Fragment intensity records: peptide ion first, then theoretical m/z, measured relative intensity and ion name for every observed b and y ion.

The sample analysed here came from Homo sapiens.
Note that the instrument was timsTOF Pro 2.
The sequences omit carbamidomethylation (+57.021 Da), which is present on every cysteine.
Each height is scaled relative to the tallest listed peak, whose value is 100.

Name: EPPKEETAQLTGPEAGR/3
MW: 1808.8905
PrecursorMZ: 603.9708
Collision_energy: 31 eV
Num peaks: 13
303.178 44 y3
344.175 49 y7²⁺
432.220 36 y4
529.273 52 y5
581.293 53 b5
586.294 100 y6
687.342 64 y7
710.336 35 b6
800.426 18 y8
811.383 51 b7
818.397 64 b16²⁺
882.420 66 b8
1100.569 24 y11

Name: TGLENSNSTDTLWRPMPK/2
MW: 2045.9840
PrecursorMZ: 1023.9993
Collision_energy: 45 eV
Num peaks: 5
472.259 76 y4
602.278 100 b6
628.360 94 y5
814.439 63 y6
1028.571 18 y8

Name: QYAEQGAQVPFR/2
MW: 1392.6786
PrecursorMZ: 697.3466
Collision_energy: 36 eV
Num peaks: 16
292.129 28 b2
322.187 42 y2
363.166 43 b3
419.240 67 y3
492.209 85 b4
518.309 35 y4
646.367 36 y5
677.289 38 b6
717.404 34 y6
748.326 34 b7
774.426 100 y7
876.385 37 b8
902.484 35 y8
975.453 31 b9
1031.527 33 y9
1102.564 28 y10

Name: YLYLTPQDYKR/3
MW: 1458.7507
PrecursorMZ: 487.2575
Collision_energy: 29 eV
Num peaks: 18
277.155 35 b2
303.214 9 y2
355.185 12 y5²⁺
403.711 55 y6²⁺
440.218 6 b3
454.235 24 y7²⁺
466.277 16 y3
510.777 10 y8²⁺
553.302 3 b4
581.304 43 y4
592.309 15 y9²⁺
648.851 6 y10²⁺
709.363 28 y5
751.403 7 b6
806.416 100 y6
907.463 40 y7
1020.547 8 y8
1183.611 2 y9

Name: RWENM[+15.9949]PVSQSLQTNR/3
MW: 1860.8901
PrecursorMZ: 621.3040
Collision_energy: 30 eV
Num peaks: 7
390.210 94 y3
465.219 76 b7²⁺
586.273 100 b4
718.384 73 y6
733.309 87 b5
929.430 27 b7
933.475 31 y8

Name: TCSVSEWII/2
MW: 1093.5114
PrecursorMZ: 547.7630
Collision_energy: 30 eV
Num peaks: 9
245.186 41 y2
262.086 22 b2
349.118 34 b3
431.265 19 y3
448.186 64 b4
535.218 29 b5
664.261 51 b6
850.340 100 b7
963.424 24 b8